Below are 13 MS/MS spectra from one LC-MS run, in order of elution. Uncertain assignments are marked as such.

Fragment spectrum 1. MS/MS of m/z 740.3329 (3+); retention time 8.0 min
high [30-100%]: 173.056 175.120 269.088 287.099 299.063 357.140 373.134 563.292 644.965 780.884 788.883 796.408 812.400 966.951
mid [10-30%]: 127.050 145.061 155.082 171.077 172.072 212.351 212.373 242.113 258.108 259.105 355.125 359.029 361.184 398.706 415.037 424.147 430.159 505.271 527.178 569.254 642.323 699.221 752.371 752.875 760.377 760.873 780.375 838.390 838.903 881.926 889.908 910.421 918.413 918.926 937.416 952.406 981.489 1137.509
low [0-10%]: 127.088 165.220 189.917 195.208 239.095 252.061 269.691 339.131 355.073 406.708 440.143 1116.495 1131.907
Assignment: unknown

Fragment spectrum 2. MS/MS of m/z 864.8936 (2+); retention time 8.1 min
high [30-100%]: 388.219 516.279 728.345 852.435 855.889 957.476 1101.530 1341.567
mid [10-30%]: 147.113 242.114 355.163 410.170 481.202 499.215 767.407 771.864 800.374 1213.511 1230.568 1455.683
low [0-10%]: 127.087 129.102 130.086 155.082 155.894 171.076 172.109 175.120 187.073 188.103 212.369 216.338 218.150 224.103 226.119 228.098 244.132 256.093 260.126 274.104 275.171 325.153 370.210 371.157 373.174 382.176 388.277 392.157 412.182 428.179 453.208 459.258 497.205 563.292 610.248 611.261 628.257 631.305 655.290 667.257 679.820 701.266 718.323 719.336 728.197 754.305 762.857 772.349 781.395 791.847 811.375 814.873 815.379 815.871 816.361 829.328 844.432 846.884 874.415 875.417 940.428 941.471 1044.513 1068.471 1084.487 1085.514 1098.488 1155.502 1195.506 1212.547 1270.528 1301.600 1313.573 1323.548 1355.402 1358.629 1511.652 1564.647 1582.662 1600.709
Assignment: EGSPGAEGSP[+15.9949]GRDGAP[+15.9949]GAK
Match probability: 75%
Could also be: anything else (25%)
Peak identities: [(147.113, "y1"), (218.150, "y2"), (275.171, "y3"), (388.219, "y4"), (459.258, "y5"), (516.279, "y6"), (631.305, "y7"), (844.432, "y9"), (957.476, "y10"), (1044.513, "y11"), (1101.530, "y12"), (1230.568, "y13"), (1301.600, "y14"), (1358.629, "y15"), (679.820, "y15^2+"), (1455.683, "y16"), (728.345, "y16^2+"), (771.864, "y17^2+"), (800.374, "y18^2+"), (187.073, "b2"), (274.104, "b3"), (371.157, "b4"), (428.179, "b5"), (499.215, "b6"), (628.257, "b7"), (1098.488, "b12"), (1213.511, "b13"), (1270.528, "b14"), (1341.567, "b15"), (1511.652, "b17"), (1582.662, "b18"), (791.847, "b18^2+"), (129.102, "y1-18"), (130.086, "y1-17"), (370.210, "y4-18"), (1212.547, "y13-18"), (719.336, "y16-18^2+"), (762.857, "y17-18^2+"), (256.093, "b3-18"), (410.170, "b5-18"), (481.202, "b6-18"), (610.248, "b7-18"), (754.305, "b9-18"), (1195.506, "b13-18"), (1323.548, "b15-18"), (1564.647, "b18-18"), (1313.573, "a15"), (855.889, "precursor-18^2+"), (127.087, "internal-PG-28"), (155.082, "internal-PG"), (171.076, "internal-P[+15.9949]G"), (224.103, "internal-GSP-18"), (226.119, "internal-PGA"), (242.114, "internal-GSP"), (355.163, "internal-PGAE"), (412.182, "internal-PGAEG"), (611.261, "b7-18 iso1")]

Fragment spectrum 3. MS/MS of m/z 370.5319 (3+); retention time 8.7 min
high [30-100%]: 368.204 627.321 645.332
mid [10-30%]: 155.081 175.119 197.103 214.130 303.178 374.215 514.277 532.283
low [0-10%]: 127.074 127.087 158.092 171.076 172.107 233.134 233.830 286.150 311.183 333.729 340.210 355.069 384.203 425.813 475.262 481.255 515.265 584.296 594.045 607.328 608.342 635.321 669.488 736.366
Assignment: GRPGPP[+15.9949]GTAGAR
Match probability: 70%
Could also be: anything else (30%)
Peak identities: [(175.119, "y1"), (303.178, "y3"), (374.215, "y4"), (475.262, "y5"), (532.283, "y6"), (645.332, "y7"), (214.130, "b2"), (311.183, "b3"), (368.204, "b4"), (233.134, "b5^2+"), (635.321, "b7"), (158.092, "y1-17"), (286.150, "y3-17"), (514.277, "y6-18"), (627.321, "y7-18"), (197.103, "b2-17"), (340.210, "a4"), (607.328, "a7"), (127.087, "internal-PG-28"), (155.081, "internal-PG"), (171.076, "internal-P[+15.9949]G"), (608.342, "a7 iso1")]

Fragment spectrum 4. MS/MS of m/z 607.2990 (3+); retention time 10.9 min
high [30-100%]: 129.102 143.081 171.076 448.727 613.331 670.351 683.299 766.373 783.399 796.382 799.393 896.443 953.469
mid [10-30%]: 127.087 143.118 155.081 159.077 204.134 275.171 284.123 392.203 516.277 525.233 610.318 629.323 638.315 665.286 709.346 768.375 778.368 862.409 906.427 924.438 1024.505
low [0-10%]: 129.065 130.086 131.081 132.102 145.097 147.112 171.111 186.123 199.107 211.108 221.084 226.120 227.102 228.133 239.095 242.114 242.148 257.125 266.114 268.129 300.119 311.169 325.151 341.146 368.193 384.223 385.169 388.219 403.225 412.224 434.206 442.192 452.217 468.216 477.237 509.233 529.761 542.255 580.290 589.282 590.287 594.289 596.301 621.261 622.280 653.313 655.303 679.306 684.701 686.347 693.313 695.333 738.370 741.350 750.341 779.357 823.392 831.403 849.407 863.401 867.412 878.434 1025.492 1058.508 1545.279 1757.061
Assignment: TGP[+15.9949]P[+15.9949]GPSGIAGP[+15.9949]P[+15.9949]GPP[+15.9949]GAAGK
Match probability: 65%
Could also be: TGPP[+15.9949]GP[+15.9949]SGIAGP[+15.9949]P[+15.9949]GPP[+15.9949]GAAGK (5%); anything else (30%)
Peak identities under the best match: [(147.112, "y1"), (204.134, "y2"), (275.171, "y3"), (403.225, "y5"), (516.277, "y6"), (613.331, "y7"), (670.351, "y8"), (783.399, "y9"), (392.203, "y9^2+"), (896.443, "y10"), (448.727, "y10^2+"), (953.469, "y11"), (477.237, "y11^2+"), (1024.505, "y12"), (831.403, "y19^2+"), (159.077, "b2"), (385.169, "b4"), (442.192, "b5"), (683.299, "b8"), (796.382, "b9"), (867.412, "b10"), (924.438, "b11"), (129.102, "y1-18"), (130.086, "y1-17"), (186.123, "y2-18"), (596.301, "y7-17"), (766.373, "y9-17"), (665.286, "b8-18"), (778.368, "b9-18"), (849.407, "b10-18"), (906.427, "b11-18"), (131.081, "a2"), (655.303, "a8"), (127.087, "internal-GP-28"), (129.065, "internal-AG"), (143.081, "internal-AA"), (143.118, "internal-GI-28"), (155.081, "internal-GP"), (171.076, "internal-GP[+15.9949]"), (171.111, "internal-GI"), (199.107, "internal-P[+15.9949]P[+15.9949]-28"), (211.108, "internal-PP[+15.9949]"), (227.102, "internal-P[+15.9949]P[+15.9949]"), (242.114, "internal-GPS"), (242.148, "internal-GIA"), (257.125, "internal-GAAG"), (268.129, "internal-P[+15.9949]GP"), (284.123, "internal-GP[+15.9949]P[+15.9949]"), (325.151, "internal-GPP[+15.9949]G"), (341.146, "internal-GP[+15.9949]P[+15.9949]G"), (468.216, "internal-P[+15.9949]P[+15.9949]GPS"), (509.233, "internal-P[+15.9949]GPP[+15.9949]GA"), (525.233, "internal-P[+15.9949]P[+15.9949]GPSG"), (1025.492, "y12 iso1")]

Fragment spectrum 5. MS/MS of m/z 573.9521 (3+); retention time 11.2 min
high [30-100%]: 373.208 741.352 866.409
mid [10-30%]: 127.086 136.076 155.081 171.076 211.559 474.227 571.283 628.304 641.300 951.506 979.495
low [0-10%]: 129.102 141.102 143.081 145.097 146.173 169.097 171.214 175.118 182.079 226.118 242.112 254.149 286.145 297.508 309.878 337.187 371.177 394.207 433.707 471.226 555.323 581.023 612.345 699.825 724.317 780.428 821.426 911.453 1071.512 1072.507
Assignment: GARGEPGPSGLP[+15.9949]GPP[+15.9949]GER
Match probability: 40%
Could also be: anything else (60%)
Peak identities: [(175.118, "y1"), (474.227, "y4"), (571.283, "y5"), (286.145, "y5^2+"), (628.304, "y6"), (741.352, "y7"), (371.177, "y7^2+"), (911.453, "y9"), (471.226, "b5"), (866.409, "b10"), (433.707, "b10^2+"), (979.495, "b11"), (724.317, "y7-17"), (951.506, "a11"), (127.086, "internal-PG-28"), (143.081, "internal-P[+15.9949]G-28"), (155.081, "internal-PG"), (171.076, "internal-P[+15.9949]G"), (242.112, "internal-GPS")]

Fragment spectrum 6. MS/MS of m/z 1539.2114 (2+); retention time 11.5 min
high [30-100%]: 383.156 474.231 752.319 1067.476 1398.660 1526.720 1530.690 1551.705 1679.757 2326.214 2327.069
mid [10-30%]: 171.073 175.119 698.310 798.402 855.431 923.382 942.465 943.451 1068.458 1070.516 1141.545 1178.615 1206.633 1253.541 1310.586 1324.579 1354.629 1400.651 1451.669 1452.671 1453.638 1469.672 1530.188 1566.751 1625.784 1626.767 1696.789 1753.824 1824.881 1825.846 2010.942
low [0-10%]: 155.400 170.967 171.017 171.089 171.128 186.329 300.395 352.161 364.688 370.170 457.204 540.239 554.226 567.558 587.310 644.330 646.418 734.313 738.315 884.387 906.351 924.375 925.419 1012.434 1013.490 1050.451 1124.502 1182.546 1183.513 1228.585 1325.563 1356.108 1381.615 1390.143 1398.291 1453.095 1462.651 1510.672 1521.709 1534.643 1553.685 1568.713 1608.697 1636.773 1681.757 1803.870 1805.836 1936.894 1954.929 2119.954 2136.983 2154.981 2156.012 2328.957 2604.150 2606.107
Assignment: GPSGAP[+15.9949]GP[+15.9949]DGNKGEAGAVGAP[+15.9949]GSAGASGPGGLP[+15.9949]GER
Match probability: 35%
Could also be: anything else (65%)
Peak identities: [(175.119, "y1"), (474.231, "y4"), (587.310, "y5"), (644.330, "y6"), (798.402, "y8"), (855.431, "y9"), (942.465, "y10"), (1013.490, "y11"), (1070.516, "y12"), (1141.545, "y13"), (1228.585, "y14"), (1398.660, "y16"), (1469.672, "y17"), (1526.720, "y18"), (1625.784, "y19"), (1696.789, "y20"), (1753.824, "y21"), (1824.881, "y22"), (2010.942, "y24"), (1354.629, "y31^2+"), (1390.143, "y32^2+"), (1510.672, "y35^2+"), (370.170, "b5"), (540.239, "b7"), (1067.476, "b12"), (1124.502, "b13"), (1253.541, "b14"), (1324.579, "b15"), (1381.615, "b16"), (1551.705, "b18"), (1608.697, "b19"), (1679.757, "b20"), (925.419, "b22^2+"), (1936.894, "b23"), (1068.458, "b26^2+"), (2604.150, "b32"), (457.204, "y4-17"), (1451.669, "y17-18"), (1453.638, "y34-17^2+"), (352.161, "b5-18"), (1050.451, "b12-17"), (1534.643, "b18-17"), (1530.188, "precursor-18^2+"), (1530.690, "precursor-17^2+"), (171.073, "internal-P[+15.9949]G"), (1325.563, "b15 iso1"), (1452.671, "y17-18 iso1"), (1626.767, "y19 iso1")]

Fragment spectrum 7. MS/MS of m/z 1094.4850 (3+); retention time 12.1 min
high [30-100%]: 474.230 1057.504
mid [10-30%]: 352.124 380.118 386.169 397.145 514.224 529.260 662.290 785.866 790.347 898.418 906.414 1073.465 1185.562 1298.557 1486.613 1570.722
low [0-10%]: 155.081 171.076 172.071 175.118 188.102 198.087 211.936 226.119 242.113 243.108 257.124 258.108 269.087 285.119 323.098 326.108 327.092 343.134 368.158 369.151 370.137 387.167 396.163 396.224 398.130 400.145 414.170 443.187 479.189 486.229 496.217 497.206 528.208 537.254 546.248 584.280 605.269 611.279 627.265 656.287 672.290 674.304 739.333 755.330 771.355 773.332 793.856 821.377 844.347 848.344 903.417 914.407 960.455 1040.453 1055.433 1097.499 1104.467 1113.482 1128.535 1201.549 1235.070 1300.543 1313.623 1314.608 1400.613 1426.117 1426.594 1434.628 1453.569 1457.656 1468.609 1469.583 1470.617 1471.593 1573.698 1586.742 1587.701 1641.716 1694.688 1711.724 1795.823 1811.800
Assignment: GNNGAP[+15.9949]GNDGAKGDTGAP[+15.9949]GAP[+15.9949]GSQGAPGLQGMP[+15.9949]GER
Match probability: 65%
Could also be: anything else (35%)
Peak identities: [(175.118, "y1"), (474.230, "y4"), (605.269, "y5"), (662.290, "y6"), (790.347, "y7"), (903.417, "y8"), (960.455, "y9"), (1057.504, "y10"), (529.260, "y10^2+"), (1128.535, "y11"), (1185.562, "y12"), (1313.623, "y13"), (1457.656, "y15"), (1570.722, "y16"), (785.866, "y16^2+"), (821.377, "y17^2+"), (1811.800, "y19"), (906.414, "y19^2+"), (1235.070, "y27^2+"), (1434.628, "y31^2+"), (172.071, "b2"), (343.134, "b4"), (414.170, "b5"), (1470.617, "b17"), (1711.724, "b20"), (773.332, "y7-17"), (387.167, "y7-17^2+"), (584.280, "y12-18^2+"), (1426.117, "y31-17^2+"), (269.087, "b3-17"), (326.108, "b4-17"), (396.163, "b5-18"), (397.145, "b5-17"), (1453.569, "b17-17"), (1694.688, "b20-17"), (1104.467, "b26-17^2+"), (155.081, "internal-PG"), (171.076, "internal-P[+15.9949]G"), (226.119, "internal-GAP"), (242.113, "internal-GAP[+15.9949]"), (243.108, "internal-NGA"), (257.124, "internal-QGA"), (258.108, "internal-P[+15.9949]GS"), (285.119, "internal-P[+15.9949]GN"), (386.169, "internal-P[+15.9949]GSQ"), (396.224, "internal-PGLQ"), (400.145, "internal-P[+15.9949]GND"), (443.187, "internal-P[+15.9949]GSQG"), (514.224, "internal-P[+15.9949]GSQGA"), (528.208, "internal-P[+15.9949]GNDGA"), (1314.608, "y13 iso1")]

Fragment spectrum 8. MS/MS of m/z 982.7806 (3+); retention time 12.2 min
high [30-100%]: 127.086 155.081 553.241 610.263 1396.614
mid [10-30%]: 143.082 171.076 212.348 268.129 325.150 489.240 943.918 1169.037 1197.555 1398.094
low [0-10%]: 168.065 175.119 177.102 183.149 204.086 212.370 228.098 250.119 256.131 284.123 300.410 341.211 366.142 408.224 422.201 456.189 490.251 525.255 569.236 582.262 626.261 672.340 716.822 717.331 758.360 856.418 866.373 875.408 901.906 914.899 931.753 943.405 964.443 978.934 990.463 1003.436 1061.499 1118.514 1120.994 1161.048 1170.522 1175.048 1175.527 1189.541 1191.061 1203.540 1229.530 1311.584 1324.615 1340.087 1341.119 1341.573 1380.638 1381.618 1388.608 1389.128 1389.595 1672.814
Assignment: GPP[+15.9949]GPMGPP[+15.9949]GLAGPP[+15.9949]GESGREGSP[+15.9949]GAEGSP[+15.9949]GR
Match probability: 35%
Could also be: anything else (65%)
Peak identities: [(175.119, "y1"), (489.240, "y5"), (1003.436, "y11"), (716.822, "y15^2+"), (866.373, "y18^2+"), (914.899, "y19^2+"), (943.405, "y20^2+"), (978.934, "y21^2+"), (1169.037, "y25^2+"), (1197.555, "y26^2+"), (1311.584, "y28^2+"), (1340.087, "y29^2+"), (1396.614, "y30^2+"), (155.081, "b2"), (268.129, "b3"), (325.150, "b4"), (422.201, "b5"), (553.241, "b6"), (610.263, "b7"), (990.463, "b11"), (1061.499, "b12"), (1118.514, "b13"), (1229.530, "b27^2+"), (250.119, "b3-18"), (1120.994, "b25-17^2+"), (127.086, "a2"), (582.262, "a7"), (143.082, "internal-P[+15.9949]G-28"), (171.076, "internal-P[+15.9949]G"), (456.189, "internal-P[+15.9949]GPMG"), (490.251, "y5 iso1"), (717.331, "y15^2+ iso1"), (943.918, "y20^2+ iso1")]

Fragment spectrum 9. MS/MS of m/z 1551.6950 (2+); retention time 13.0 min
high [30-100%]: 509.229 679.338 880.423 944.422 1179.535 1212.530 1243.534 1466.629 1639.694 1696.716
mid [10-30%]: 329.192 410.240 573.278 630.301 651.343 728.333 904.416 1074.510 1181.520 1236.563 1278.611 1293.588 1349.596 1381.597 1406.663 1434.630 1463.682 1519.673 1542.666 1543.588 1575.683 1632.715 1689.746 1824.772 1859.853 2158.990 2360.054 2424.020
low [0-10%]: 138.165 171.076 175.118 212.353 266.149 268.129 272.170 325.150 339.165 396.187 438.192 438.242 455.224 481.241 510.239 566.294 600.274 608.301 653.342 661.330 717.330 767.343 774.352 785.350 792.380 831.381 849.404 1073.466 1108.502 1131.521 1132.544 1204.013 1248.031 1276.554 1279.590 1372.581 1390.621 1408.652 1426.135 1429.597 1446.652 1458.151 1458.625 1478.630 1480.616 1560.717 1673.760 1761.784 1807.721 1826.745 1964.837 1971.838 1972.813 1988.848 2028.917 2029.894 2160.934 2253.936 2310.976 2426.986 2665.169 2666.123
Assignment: GLP[+15.9949]GPP[+15.9949]GAP[+15.9949]GPQGFQGPP[+15.9949]GEP[+15.9949]GEP[+15.9949]GGSGP[+15.9949]MGPR
Match probability: 35%
Could also be: GLP[+15.9949]GPP[+15.9949]GAP[+15.9949]GPQGFQGPP[+15.9949]GEP[+15.9949]GEP[+15.9949]GGSGPM[+15.9949]GPR (35%); anything else (30%)
Peak identities under the best match: [(175.118, "y1"), (272.170, "y2"), (329.192, "y3"), (573.278, "y5"), (630.301, "y6"), (717.330, "y7"), (774.352, "y8"), (831.381, "y9"), (944.422, "y10"), (1073.466, "y11"), (1243.534, "y13"), (1372.581, "y14"), (1429.597, "y15"), (1542.666, "y16"), (1639.694, "y17"), (1696.716, "y18"), (1824.772, "y19"), (1971.838, "y20"), (2253.936, "y23"), (2310.976, "y24"), (2424.020, "y25"), (1212.530, "y25^2+"), (1248.031, "y26^2+"), (1276.554, "y27^2+"), (2665.169, "y28"), (1381.597, "y29^2+"), (1466.629, "y31^2+"), (438.242, "b5"), (608.301, "b7"), (679.338, "b8"), (792.380, "b9"), (849.404, "b10"), (1074.510, "b12"), (1131.521, "b13"), (1278.611, "b14"), (1406.663, "b15"), (1463.682, "b16"), (1560.717, "b17"), (1673.760, "b18"), (1859.853, "b20"), (2029.894, "b22"), (2158.990, "b23"), (1807.721, "y19-17"), (1204.013, "y25-17^2+"), (1458.151, "y31-17^2+"), (266.149, "b3-18"), (661.330, "b8-18"), (1446.652, "b16-17"), (410.240, "a5"), (651.343, "a8"), (171.076, "internal-P[+15.9949]G"), (268.129, "internal-P[+15.9949]GP"), (325.150, "internal-GPP[+15.9949]G"), (339.165, "internal-PP[+15.9949]GA"), (396.187, "internal-P[+15.9949]GPQ"), (438.192, "internal-P[+15.9949]GPP[+15.9949]G"), (509.229, "internal-P[+15.9949]GPP[+15.9949]GA"), (600.274, "internal-P[+15.9949]GPQGF"), (510.239, "internal-P[+15.9949]GPP[+15.9949]GA iso1"), (1132.544, "b13 iso1"), (1972.813, "y20 iso1")]

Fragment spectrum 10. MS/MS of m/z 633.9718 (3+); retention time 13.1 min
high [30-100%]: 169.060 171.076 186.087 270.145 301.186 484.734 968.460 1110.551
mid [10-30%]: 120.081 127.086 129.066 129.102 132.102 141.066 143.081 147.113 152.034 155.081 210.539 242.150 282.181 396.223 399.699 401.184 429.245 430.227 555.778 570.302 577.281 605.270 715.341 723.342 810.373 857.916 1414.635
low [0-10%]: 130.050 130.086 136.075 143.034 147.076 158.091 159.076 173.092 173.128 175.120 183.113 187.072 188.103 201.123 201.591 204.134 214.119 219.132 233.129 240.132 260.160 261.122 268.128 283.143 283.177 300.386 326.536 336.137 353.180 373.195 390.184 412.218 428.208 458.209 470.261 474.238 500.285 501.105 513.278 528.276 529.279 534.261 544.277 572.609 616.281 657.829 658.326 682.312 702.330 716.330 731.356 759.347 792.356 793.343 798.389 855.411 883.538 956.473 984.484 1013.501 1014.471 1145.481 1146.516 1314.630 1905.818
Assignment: GQP[+15.9949]GVMGFPGP[+15.9949]KGNDGAPGK
Match probability: 65%
Could also be: GQPGVM[+15.9949]GFPGP[+15.9949]KGNDGAPGK (5%); anything else (30%)
Peak identities under the best match: [(147.113, "y1"), (204.134, "y2"), (301.186, "y3"), (429.245, "y5"), (544.277, "y6"), (658.326, "y7"), (715.341, "y8"), (956.473, "y10"), (1013.501, "y11"), (1110.551, "y12"), (555.778, "y12^2+"), (1314.630, "y14"), (657.829, "y14^2+"), (723.342, "y15^2+"), (857.916, "y18^2+"), (186.087, "b2"), (129.102, "y1-18"), (130.086, "y1-17"), (283.177, "y3-18"), (412.218, "y5-17"), (169.060, "b2-17"), (158.091, "a2"), (268.128, "internal-PGP[+15.9949]"), (270.145, "internal-P[+15.9949]GV"), (283.143, "internal-GAPG"), (336.137, "internal-MGF"), (396.223, "internal-PGP[+15.9949]K"), (401.184, "internal-P[+15.9949]GVM"), (458.209, "internal-P[+15.9949]GVMG"), (605.270, "internal-P[+15.9949]GVMGF"), (120.081, "immonium F")]

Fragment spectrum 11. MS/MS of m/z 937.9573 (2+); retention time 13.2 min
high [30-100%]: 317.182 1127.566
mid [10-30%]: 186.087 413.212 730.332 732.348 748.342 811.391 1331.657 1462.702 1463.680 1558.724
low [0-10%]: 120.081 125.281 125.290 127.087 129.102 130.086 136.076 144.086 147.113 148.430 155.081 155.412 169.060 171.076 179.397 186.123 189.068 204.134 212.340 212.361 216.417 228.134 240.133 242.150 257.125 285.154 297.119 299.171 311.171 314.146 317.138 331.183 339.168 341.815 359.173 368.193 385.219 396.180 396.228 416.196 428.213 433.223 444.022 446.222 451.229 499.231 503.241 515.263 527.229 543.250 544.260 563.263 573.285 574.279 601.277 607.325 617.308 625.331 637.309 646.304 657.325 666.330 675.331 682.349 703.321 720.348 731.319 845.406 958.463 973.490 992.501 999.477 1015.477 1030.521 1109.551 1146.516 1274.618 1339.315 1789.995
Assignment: GQAGVMGFPGP[+15.9949]KGTAGEP[+15.9949]GK
Match probability: 70%
Could also be: GQAGVMGFP[+15.9949]GPKGTAGEP[+15.9949]GK (5%); anything else (25%)
Peak identities under the best match: [(147.113, "y1"), (204.134, "y2"), (317.182, "y3"), (446.222, "y4"), (503.241, "y5"), (574.279, "y6"), (675.331, "y7"), (732.348, "y8"), (973.490, "y10"), (1030.521, "y11"), (1127.566, "y12"), (1274.618, "y13"), (1331.657, "y14"), (666.330, "y14^2+"), (1462.702, "y15"), (186.087, "b2"), (257.125, "b3"), (314.146, "b4"), (413.212, "b5"), (544.260, "b6"), (601.277, "b7"), (748.342, "b8"), (845.406, "b9"), (1015.477, "b11"), (1558.724, "b17"), (129.102, "y1-18"), (130.086, "y1-17"), (186.123, "y2-18"), (299.171, "y3-18"), (428.213, "y4-18"), (657.325, "y7-18"), (1109.551, "y12-18"), (169.060, "b2-17"), (297.119, "b4-17"), (396.180, "b5-17"), (527.229, "b6-17"), (730.332, "b8-18"), (731.319, "b8-17"), (385.219, "a5"), (573.285, "a7"), (720.348, "a8"), (127.087, "internal-PG-28"), (155.081, "internal-PG"), (171.076, "internal-GP[+15.9949]"), (189.068, "internal-MG"), (228.134, "internal-AGV"), (242.150, "internal-P[+15.9949]K"), (359.173, "internal-AGVM"), (396.228, "internal-PGP[+15.9949]K"), (120.081, "immonium F")]

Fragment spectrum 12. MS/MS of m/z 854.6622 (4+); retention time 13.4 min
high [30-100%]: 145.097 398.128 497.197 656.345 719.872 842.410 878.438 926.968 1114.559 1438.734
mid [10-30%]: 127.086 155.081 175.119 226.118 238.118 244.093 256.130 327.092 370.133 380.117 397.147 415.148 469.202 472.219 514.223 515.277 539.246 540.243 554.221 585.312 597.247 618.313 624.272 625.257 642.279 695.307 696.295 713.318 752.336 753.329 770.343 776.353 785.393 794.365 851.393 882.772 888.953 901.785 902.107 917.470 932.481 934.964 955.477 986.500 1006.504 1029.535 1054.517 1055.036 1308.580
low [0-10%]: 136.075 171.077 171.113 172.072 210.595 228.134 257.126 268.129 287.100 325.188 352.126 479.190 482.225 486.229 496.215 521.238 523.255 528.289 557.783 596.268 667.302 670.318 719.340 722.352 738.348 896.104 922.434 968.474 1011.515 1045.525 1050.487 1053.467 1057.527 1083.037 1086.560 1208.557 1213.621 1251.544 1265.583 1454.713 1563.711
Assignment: no reliable match

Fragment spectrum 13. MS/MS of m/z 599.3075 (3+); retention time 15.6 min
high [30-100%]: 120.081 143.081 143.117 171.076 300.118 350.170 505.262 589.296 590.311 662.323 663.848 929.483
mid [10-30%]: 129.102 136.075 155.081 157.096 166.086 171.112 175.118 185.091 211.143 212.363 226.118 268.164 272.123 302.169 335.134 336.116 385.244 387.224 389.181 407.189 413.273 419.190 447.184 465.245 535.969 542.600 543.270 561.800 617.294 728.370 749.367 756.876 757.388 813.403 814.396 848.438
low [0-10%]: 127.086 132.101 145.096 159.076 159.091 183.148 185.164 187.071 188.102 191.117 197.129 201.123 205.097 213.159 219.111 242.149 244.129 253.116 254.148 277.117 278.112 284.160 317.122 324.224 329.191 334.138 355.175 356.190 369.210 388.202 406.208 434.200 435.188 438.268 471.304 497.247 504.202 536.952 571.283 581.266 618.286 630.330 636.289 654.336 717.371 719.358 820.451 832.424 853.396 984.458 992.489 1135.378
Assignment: GLP[+15.9949]GEFGLP[+15.9949]GPAGPRGER
Match probability: 65%
Could also be: anything else (35%)
Peak identities: [(175.118, "y1"), (505.262, "y10^2+"), (561.800, "y11^2+"), (590.311, "y12^2+"), (663.848, "y13^2+"), (728.370, "y14^2+"), (756.876, "y15^2+"), (813.403, "y16^2+"), (542.600, "y16^3+"), (171.112, "b2"), (284.160, "b3"), (617.294, "b6"), (654.336, "y6-17"), (992.489, "y10-17"), (719.358, "y14-18^2+"), (143.117, "a2"), (589.296, "a6"), (226.118, "internal-GPA"), (300.118, "internal-P[+15.9949]GE"), (334.138, "internal-GEF"), (447.184, "internal-P[+15.9949]GEF"), (504.202, "internal-P[+15.9949]GEFG"), (120.081, "immonium F"), (618.286, "b6 iso1"), (757.388, "y15^2+ iso1")]

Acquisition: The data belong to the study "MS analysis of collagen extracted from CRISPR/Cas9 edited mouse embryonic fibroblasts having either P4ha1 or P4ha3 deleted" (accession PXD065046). Sample from Mus musculus. Collagen was purified from the medium of CRISPR/Cas9 edited mouse embryonic fibroblasts lacking P4ha1 or P4ha3, and analysed by LC-MS/MS to assess proline and 4-hydroxyproline content. The design compares knockout lines with wild type cells. Medium collagen pepsin-digested, salt-precipitated, trypsin/LysC digested; Easy-nLC1000 C18 15 cm column, 10 min gradient, Q Exactive HF, data-dependent top 6 HCD. The sample: material: purified collagen from cell culture medium. The protease used was trypsin. The spectra come from Q Exactive HF, and fragmentation was by HCD.